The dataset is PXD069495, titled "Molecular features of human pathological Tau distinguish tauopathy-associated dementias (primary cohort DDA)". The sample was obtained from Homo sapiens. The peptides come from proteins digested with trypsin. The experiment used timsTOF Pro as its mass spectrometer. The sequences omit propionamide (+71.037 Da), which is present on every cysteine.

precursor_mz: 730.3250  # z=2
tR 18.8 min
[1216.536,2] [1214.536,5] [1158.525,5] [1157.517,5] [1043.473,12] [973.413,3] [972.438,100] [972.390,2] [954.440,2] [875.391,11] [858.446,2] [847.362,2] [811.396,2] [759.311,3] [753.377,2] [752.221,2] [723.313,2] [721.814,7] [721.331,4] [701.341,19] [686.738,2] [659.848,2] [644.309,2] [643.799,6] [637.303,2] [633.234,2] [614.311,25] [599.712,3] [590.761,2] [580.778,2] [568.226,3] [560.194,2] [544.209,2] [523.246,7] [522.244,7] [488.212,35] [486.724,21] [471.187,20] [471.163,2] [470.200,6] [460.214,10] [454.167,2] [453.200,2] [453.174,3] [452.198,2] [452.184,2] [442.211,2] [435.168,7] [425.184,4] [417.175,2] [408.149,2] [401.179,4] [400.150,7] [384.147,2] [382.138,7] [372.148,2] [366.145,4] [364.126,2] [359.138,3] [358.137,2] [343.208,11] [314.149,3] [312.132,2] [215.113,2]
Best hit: SSAGNAPCSPCPAR - 99%
Molecular formula: C57H94N20O21S2
Calculated monoisotopic mass: 1458.6344 Da
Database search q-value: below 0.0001
Protein: Ephrin type-B receptor 6 (EPHB6, O15197)
Taxon: Homo sapiens
Residues the ladder does not order: S1-A3, P10-C11, P12-R14
Assigned peaks: 314.149 [int(AGNA)] | 343.208 [y3] | 359.138 [int(PCS)] | 400.150 [b5-NH3] | 417.175 [b5] | 460.214 [a6] | 470.200 [b6-H2O] | 471.187 [b6-NH3] | 486.724 [y8 2+] | 488.212 [b6] | 522.244 [y9 2+] | 568.226 [b7-NH3] | 614.311 [y5] | 701.341 [y6] | 721.331 [parent-H2O 2+] | 721.814 [parent-NH3 2+] | 759.311 [b8] | 875.391 [y7] | 954.440 [y8-H2O] | 972.438 [y8] | 1043.473 [y9] | 1157.517 [y10] | 1158.525 [y10 iso1] | 1214.536 [y11]